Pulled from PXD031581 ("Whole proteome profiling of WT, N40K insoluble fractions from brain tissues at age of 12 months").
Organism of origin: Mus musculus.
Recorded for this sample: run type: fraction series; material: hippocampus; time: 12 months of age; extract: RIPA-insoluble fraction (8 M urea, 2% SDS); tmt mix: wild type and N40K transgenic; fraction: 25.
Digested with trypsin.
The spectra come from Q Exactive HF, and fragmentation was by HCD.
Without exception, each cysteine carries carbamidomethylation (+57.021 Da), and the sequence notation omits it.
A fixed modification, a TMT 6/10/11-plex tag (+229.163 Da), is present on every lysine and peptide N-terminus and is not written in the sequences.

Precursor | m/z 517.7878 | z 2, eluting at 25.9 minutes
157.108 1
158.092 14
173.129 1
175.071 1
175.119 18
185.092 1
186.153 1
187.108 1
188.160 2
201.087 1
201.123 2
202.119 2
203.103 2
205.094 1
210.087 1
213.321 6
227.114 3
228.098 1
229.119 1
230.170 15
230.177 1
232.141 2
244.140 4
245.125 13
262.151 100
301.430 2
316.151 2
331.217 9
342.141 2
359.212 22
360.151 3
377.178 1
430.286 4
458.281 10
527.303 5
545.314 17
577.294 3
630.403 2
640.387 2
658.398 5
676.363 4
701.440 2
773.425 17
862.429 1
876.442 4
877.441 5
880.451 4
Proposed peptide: EVSLDSR, 0.99
Modified residues: only the fixed ones
Intensity explained: 86%
Cleavages seen: 6 of 6
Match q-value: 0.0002
Precursor neutral mass: 1033.561 Da
Residues the ladder does not order: none
Ions assigned: 175.119 is y1, 262.151 is y2, 377.178 is y3, 577.294 is y5, 676.363 is y6, 359.212 is b1, 458.281 is b2, 545.314 is b3, 658.398 is b4, 773.425 is b5, 157.108 is y1-H2O, 158.092 is y1-NH3, 244.140 is y2-H2O, 245.125 is y2-NH3, 360.151 is y3-NH3, 527.303 is b3-H2O, 640.387 is b4-H2O, 331.217 is a1, 430.286 is a2, 630.403 is a4, 173.129 is int SL-CO, 187.108 is int VS, 201.123 is int SL, 229.119 is int LD, 316.151 is int SLD, 230.170 is cleaved tag